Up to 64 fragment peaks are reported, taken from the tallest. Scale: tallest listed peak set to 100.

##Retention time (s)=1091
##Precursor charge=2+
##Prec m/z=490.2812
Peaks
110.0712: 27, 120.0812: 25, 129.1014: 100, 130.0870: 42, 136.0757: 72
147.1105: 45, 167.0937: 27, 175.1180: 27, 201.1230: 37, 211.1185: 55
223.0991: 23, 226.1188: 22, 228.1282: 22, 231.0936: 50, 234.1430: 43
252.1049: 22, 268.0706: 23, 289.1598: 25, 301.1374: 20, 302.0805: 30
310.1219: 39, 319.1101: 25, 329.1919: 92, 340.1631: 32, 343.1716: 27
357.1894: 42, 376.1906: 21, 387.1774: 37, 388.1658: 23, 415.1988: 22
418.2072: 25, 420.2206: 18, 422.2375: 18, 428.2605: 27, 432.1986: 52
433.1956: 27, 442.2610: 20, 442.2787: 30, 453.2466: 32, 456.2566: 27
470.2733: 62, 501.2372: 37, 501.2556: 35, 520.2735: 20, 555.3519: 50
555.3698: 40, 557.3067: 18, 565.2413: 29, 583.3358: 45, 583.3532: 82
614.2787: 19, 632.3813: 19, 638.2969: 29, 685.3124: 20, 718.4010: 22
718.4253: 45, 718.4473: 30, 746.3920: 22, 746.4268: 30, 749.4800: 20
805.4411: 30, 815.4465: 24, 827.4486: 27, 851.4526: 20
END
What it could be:
- ARELLYSK (very high)
PTMs: none
Molecular formula: C44H74N12O13
Explained intensity: 39%
Backbone bonds with an ion: 5 of 7
Order not fixed by the main ion series: A1-E3
Ion assignments:
y1-H2O 129.1014
y1-NH3 130.0870
imm(Y) 136.0757
y1 147.1105
b2-NH3 211.1185
y2 234.1430
a3 329.1919
b3-NH3 340.1631
b3 357.1894
a4 442.2787
b4-NH3 453.2466
b4 470.2733
b5 583.3532
a6 718.4253
b6 746.4268
b7-H2O 815.4465

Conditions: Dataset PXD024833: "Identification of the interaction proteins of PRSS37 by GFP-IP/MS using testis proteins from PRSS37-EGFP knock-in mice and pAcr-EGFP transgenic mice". The sample was prepared from Mus musculus. Conditions of this sample: material: testis; genotype: PRSS37-EGFP knock-in heterozygous; extract: anti-GFP immunoprecipitation. Proteins were cut into peptides with trypsin. The data come from TripleTOF 5600.